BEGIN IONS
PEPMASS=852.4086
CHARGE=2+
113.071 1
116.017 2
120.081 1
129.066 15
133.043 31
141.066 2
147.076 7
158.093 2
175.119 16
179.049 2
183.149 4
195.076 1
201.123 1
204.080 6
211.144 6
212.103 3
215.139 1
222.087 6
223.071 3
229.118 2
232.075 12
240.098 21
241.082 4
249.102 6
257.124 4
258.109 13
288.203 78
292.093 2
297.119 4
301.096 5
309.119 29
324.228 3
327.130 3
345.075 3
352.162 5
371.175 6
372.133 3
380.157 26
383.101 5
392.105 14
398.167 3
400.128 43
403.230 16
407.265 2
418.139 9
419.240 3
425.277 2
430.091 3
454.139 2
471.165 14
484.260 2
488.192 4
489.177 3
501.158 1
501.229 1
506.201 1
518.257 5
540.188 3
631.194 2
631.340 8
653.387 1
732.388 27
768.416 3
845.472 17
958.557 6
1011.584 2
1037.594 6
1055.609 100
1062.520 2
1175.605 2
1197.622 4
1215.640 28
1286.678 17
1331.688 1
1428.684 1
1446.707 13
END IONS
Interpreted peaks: 1055.609 = y9 | 288.203 = y2 | 400.128 = b3-H2O | 133.043 = immonium C(cam) | 1215.640 = y10 | 732.388 = y6 | 240.098 = b2-H2O | 845.472 = y7 | 1286.678 = y11 | 175.119 = y1 | 403.230 = y3 | 471.165 = b4-H2O | 392.105 = C[Carbamidomethyl]AC[Carbamidomethyl] internal | 258.109 = b2 | 1446.707 = y12 | 232.075 = C[Carbamidomethyl]A internal | 418.139 = b3 | 631.340 = y5 | 371.175 = C[Carbamidomethyl]PL internal | 204.080 = C[Carbamidomethyl]A-CO internal | 958.557 = y8 | 1037.594 = y9-H2O | 211.144 = PL internal | 518.257 = y4 | 183.149 = PL-CO internal | 241.082 = b2-NH3 | 1197.622 = y10-H2O | 489.177 = b4 | 324.228 = PLL internal | 425.277 = PLLT internal | 631.194 = b5-H2O | 484.260 = C[Carbamidomethyl]PLL internal | 229.118 = LD internal | 158.093 = y1-NH3 | 501.229 = y4-NH3 | 1428.684 = y12-H2O | 215.139 = LT internal | 201.123 = LD-CO internal | 653.387 = PLLTLD internal
Possible identities: {"EQC[Carbamidomethyl]AC[Carbamidomethyl]PLLTLDDIR": "secure, 99%"}
Precursor mass error: +0.5 ppm | Bond coverage: 12 of 13

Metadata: Species in the dataset: Spodoptera frugiperda and Trichoplusia ni. Sample details: strain: Sf21; material: cells; extract: tryptic peptides, high pH reversed-phase prefractionated; method: MaxQuant Andromeda peak list, HCD FTMS. Protein cleavage by trypsin. These are deconvoluted peaks, so an ion of higher charge, the precursor included, can appear at its 1+ m/z.